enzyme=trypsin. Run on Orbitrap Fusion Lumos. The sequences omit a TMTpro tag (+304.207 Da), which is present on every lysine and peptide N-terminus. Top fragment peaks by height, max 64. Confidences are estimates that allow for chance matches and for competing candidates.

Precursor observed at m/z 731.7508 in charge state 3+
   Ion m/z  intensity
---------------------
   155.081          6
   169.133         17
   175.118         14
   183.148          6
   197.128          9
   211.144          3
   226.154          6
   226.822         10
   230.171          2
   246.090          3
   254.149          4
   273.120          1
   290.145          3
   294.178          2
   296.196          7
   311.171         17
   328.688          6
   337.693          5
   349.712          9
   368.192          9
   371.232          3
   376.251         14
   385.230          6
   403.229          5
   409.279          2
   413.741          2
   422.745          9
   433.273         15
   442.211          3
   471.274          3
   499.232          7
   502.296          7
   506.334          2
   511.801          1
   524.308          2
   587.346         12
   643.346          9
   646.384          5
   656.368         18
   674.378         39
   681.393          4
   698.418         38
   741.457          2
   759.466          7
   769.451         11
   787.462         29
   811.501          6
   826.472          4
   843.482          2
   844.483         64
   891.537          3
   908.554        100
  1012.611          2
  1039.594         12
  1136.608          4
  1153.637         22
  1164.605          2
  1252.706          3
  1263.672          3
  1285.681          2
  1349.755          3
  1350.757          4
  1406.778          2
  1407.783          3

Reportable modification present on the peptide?
No, none.

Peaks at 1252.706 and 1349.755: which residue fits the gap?
For a gap of 97.049, the match is proline (P), with residue mass 97.053.

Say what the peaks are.
175.12,y1+ +R
290.15,y2+ +D
403.23,y3+ +I
502.30,y4+ +V
698.42,y6+ +PV
349.71,y6++
811.50,y7+ +I
908.55,y8+ +P
1039.59,y9+ +M
1153.64,y10+ +N
1252.71,y11+ +V
1349.76,y12+ +P
1406.78,y13+ +G
376.25,b1+ +A
433.27,b2+ +G
587.35,b4+ +PG
674.38,b5+ +S
787.46,b6+ +L
844.48,b7+ +G
1285.68,b11+
273.12,y2-NH3+
681.39,y6-NH3+
1136.61,y10-NH3+
656.37,b5-H2O+
769.45,b6-H2O+
826.47,b7-H2O+
646.38,a5+
759.47,a6+
155.08,int(GP)
169.13,int(PV-CO)
183.15,int(PI-CO)
197.13,int(PV)
211.14,int(PI)
246.09,int(NM)
254.15,int(GPV)
296.20,int(PVV)
311.17,int(PVN)
368.19,int(GPVN)
409.28,int(IPVV)
442.21,int(PVNM)
506.33,int(PIPVV)
524.31,int(PVVID)
1350.76,y12+ 13C
1407.78,y13+ 13C

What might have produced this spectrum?
AGPGSLGPVNMPIPVVIDR (near certain)

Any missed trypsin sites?
No missed sites.

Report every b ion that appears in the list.
b1, b2, b4, b5, b6, b7 and b11.